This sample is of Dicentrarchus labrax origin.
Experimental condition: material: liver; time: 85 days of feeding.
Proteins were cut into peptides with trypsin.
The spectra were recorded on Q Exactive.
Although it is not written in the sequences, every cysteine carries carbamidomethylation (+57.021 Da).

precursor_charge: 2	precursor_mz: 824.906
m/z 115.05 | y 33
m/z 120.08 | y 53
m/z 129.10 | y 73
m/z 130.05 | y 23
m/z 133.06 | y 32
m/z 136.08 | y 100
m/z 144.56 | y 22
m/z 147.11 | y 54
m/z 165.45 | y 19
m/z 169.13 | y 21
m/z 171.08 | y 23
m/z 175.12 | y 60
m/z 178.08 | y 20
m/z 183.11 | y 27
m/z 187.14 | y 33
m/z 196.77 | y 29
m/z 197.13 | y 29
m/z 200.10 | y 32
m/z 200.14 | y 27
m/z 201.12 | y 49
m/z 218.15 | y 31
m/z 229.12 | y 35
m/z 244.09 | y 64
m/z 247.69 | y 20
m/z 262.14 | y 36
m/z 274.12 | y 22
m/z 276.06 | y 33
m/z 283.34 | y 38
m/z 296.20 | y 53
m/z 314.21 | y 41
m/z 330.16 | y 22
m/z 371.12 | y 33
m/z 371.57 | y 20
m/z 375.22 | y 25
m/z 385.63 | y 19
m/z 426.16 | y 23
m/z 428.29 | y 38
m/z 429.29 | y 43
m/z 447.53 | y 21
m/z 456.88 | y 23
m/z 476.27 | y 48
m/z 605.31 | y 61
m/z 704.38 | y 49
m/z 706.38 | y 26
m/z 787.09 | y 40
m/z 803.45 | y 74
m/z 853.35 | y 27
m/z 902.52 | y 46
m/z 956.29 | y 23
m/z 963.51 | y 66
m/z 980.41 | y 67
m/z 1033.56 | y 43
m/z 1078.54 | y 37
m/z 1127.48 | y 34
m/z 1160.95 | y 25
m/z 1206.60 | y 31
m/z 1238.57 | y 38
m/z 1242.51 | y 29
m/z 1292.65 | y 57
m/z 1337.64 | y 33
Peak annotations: y1 at 147.11, y2 at 262.14, y3 at 375.22, y4 at 476.27, y5 at 605.31, y6 at 704.38, y7 at 803.45, y8 at 902.52, y9 at 1033.56, y12 at 1292.65, b2 at 229.12, y1-H2O at 129.10, a2 at 201.12, int. VET at 330.16
Sequences that fit:
  IDQSGDMVVVETLDK - firm
PTMs: none
Elemental formula: C69H117N17O27S
Theoretical neutral mass: 1647.8026 Da
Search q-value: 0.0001
From protein: Amine oxidase (mao, A0A8C4HZF0)
Residues: 249-263
Protein's organism: Dicentrarchus labrax